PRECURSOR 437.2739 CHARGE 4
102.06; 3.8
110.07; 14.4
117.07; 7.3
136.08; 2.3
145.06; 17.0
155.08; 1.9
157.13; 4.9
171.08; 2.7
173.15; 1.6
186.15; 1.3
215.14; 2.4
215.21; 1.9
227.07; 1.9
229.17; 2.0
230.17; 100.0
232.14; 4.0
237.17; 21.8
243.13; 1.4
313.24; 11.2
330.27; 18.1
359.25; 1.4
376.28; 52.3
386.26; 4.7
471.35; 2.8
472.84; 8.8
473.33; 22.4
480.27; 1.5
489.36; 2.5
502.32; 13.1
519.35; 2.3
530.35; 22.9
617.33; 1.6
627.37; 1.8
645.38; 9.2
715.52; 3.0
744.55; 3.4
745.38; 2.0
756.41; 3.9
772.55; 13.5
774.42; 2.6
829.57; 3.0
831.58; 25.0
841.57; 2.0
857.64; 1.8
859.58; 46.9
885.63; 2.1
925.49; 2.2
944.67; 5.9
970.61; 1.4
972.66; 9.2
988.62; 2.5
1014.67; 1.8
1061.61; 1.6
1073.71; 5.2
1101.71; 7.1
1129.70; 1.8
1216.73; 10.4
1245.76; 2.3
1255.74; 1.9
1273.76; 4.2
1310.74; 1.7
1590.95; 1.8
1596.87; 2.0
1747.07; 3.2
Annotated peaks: 376.28 is y(1) | 473.33 is y(2) | 237.17 is y(2)²⁺ | 530.35 is y(3) | 645.38 is y(4) | 774.42 is y(5) | 145.06 is b(2) | 502.32 is b(3) | 859.58 is b(4) | 972.66 is b(5) | 1101.71 is b(6) | 1216.73 is b(7) | 1273.76 is b(8) | 359.25 is y(1)-NH3 | 627.37 is y(4)-H2O | 756.41 is y(5)-H2O | 841.57 is b(4)-H2O | 1255.74 is b(8)-H2O | 117.07 is a(2) | 831.58 is a(4) | 944.67 is a(5) | 1073.71 is a(6) | 1245.76 is a(8) | 155.08 is int GP | 215.14 is int LE-CO | 243.13 is int LE | 471.35 is int K[+229.1629]L | 715.52 is int K[+229.1629]K[+229.1629] | 772.55 is int GK[+229.1629]K[+229.1629] | 885.63 is int GK[+229.1629]K[+229.1629]L | 102.06 is imm. E | 230.17 is intact tag
Peptide: SGK[+229.1629]K[+229.1629]LEDGPK[+229.1629] [high, 99%]
Mods: a TMT 6/10/11-plex tag on K3, a TMT 6/10/11-plex tag on K4 and a TMT 6/10/11-plex tag on K10; Molecular formula: C69[13C]12H139N16[15N]3O22; Precursor mass error: +0.5 ppm; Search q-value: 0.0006; Precursor neutral mass: 1745.066 Da

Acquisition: Source organism: Homo sapiens. Conditions of this sample: strain: iPSC line with NKX2-1 GFP and SFTPC tdTomato reporters; material: iPSC-derived alveolar epithelial type 2 cells; genotype: doxycycline-inducible KRAS G12D in AAVS1; extract: whole proteome; tmt mix: doxycycline vs vehicle. The sample was digested using trypsin. The peptides were measured on Q Exactive HF-X. The software merged each recognised isotope cluster into one peak at charge 1.